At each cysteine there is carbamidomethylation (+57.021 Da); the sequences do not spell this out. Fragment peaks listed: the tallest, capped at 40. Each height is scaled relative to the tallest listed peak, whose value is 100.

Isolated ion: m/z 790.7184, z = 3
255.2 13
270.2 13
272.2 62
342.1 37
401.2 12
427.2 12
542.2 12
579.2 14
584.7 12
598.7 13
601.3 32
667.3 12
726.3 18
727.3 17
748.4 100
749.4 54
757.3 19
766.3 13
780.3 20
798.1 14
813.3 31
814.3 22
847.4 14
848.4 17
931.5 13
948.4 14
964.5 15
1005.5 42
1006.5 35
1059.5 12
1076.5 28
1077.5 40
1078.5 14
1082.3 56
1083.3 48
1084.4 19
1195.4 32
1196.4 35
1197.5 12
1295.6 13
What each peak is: 272.2 y2 +PR, 401.2 y3 +E, 601.3 y5 +SL, 748.4 y6 +F, 847.4 y7 +V, 948.4 y8 +T, 1005.5 y9 +G, 1076.5 y10 +A, 579.2 b4, 726.3 b5 +F, 813.3 b6 +S, 1082.3 b9 +PGD, 542.2 b9++, 1195.4 b10 +I, 598.7 b10++, 255.2 y2-NH3, 931.5 y8-NH3, 1059.5 y10-NH3, 749.4 y6 isotope, 1083.3 b9 isotope
Peptide candidates:
- YDYHFSPGDIVAGTVFSLEPR (confidence 99%)
Formula: C110H156N26O33; Precursor mass error: +0.2 ppm; Backbone bonds with an ion: 13 of 20; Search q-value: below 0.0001; Protein match: SSU ribosomal protein S1P (Tery_4663, Q10VU3); Location: 25-45; Protein's organism: Trichodesmium erythraeum; Observed mass: 2369.133 Da

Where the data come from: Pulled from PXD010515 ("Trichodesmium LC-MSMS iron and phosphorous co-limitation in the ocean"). The sample is from Trichodesmium erythraeum IMS101. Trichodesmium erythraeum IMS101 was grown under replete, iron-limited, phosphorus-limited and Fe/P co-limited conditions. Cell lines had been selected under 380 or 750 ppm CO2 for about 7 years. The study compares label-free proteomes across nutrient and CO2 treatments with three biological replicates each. Sample conditions: strain: IMS101. Digest: trypsin. The mass spectrometer used for acquisition was Orbitrap Fusion. Fragments were measured at unit resolution, so match them within 0.5 m/z.